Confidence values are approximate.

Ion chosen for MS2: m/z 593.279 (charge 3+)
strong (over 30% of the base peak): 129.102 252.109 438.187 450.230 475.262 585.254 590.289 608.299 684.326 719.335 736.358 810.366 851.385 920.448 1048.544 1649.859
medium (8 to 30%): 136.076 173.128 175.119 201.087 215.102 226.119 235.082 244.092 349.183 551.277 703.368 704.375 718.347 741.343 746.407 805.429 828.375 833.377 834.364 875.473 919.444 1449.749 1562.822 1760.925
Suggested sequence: NHWFVGSVDQGTTSSR (prob. 0.99)
Chemical formula: C76H112N24O26; Calculated monoisotopic mass: 1776.8180 Da; Intensity explained: 61%; Bonds covered: 13 of 15; Organism: Sordaria macrospora; Observed mass: 1776.815 Da
Assigned peaks:
ion	m/z
y1 +R	175.119
y3 +SS	349.183
y4 +T	450.230
y5 +T	551.277
y6 +G	608.299
y7 +Q	736.358
y8 +D	851.385
b2 +NH	252.109
b3 +W	438.187
b4 +F	585.254
b5 +V	684.326
b6 +G	741.343
b7 +S	828.375
y6-H2O	590.289
y7-H2O	718.347
y7-NH3	719.335
y8-H2O	833.377
y8-NH3	834.364
b2-NH3	235.082
b7-H2O	810.366
int. VD	215.102
int. DQ	244.092

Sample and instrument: The sample derives from Sordaria macrospora. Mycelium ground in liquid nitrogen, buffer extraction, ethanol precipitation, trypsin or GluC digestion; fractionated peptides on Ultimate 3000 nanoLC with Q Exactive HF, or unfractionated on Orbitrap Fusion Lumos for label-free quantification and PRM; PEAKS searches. Sample conditions: strain: R19027 (wild type); genotype: wild type; genome: PRJNA391581; material: mycelium; time: 7 days; medium: BMM liquid medium; method: trypsin digestion, pH 8. Peptides were produced with trypsin as the protease.